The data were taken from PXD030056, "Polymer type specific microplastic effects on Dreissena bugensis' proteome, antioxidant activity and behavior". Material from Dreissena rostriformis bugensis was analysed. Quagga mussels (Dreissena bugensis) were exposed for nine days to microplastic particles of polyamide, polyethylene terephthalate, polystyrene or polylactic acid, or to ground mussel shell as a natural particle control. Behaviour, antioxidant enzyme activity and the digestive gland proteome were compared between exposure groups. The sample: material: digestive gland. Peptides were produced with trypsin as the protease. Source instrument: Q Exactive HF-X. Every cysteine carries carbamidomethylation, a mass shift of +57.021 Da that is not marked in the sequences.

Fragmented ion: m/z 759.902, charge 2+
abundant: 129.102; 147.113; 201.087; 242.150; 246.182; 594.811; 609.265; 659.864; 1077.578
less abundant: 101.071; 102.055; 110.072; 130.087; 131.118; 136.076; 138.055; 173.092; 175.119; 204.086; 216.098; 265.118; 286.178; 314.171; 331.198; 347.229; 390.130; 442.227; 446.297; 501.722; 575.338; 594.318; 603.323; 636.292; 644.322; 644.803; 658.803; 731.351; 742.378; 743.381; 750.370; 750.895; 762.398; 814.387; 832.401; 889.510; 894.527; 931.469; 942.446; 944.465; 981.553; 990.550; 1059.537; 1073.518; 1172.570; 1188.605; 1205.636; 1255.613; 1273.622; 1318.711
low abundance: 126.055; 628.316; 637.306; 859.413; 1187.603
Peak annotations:
y1 147.11
y2 246.18
y3 347.23
y4 446.30
y5 575.34
y8 889.51
y9 990.55
y10 1077.58
y11 1205.64
y11^2+ 603.32
y12 1318.71
y12^2+ 659.86
b2 201.09
b3 314.17
b4 442.23
b9 944.47
b10 1073.52
b11 1172.57
b12 1273.62
y1-18 129.10
y1-17 130.09
y7-18 743.38
y11-17 1188.61
y11-18^2+ 594.32
y11-17^2+ 594.81
b12-18 1255.61
b12-18^2+ 628.32
a2 173.09
a3 286.18
precursor-18^2+ 750.90
internal-QS 216.10
internal-IQ 242.15
imm Q 101.07
imm E 102.06
Top hit: AEIQSTKGEEVTVK (prob. 0.99)
Monoisotopic mass: 1517.7937 Da | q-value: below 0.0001 | From protein: Myosin heavy chain (DPMN_036159, A0A9D4MD52) | Position in protein: 48-61 | Neutral mass: 1517.789 Da | Order taken from the database: A1-E2, K7-E9